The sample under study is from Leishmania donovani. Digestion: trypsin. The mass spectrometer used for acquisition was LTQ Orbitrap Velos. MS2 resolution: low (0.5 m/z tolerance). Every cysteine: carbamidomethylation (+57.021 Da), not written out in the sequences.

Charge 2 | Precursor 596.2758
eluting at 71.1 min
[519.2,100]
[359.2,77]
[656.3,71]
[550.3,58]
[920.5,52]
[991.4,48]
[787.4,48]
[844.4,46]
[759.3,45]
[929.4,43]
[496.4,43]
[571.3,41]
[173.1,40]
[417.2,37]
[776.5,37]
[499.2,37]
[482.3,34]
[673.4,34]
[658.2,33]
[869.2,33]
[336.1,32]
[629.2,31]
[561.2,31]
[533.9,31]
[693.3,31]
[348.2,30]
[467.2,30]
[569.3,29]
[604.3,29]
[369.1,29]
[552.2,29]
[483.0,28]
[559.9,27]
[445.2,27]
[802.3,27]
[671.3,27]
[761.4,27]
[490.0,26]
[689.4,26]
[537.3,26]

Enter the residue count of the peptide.
It has 10 residues.

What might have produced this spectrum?
SIFGMHCSPR
Assignment confidence: 99%

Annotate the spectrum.
a(2) at 173.1, b(3) at 348.2, y(3) at 359.2, y(8)(2+) at 496.4, y(4) at 519.2, y(5) at 656.3, b(6) at 673.4, y(6) at 787.4, y(7) at 844.4, b(8) at 920.5, y(8) at 991.4

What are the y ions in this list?
y3, y4, y5, y6, y7 and y8.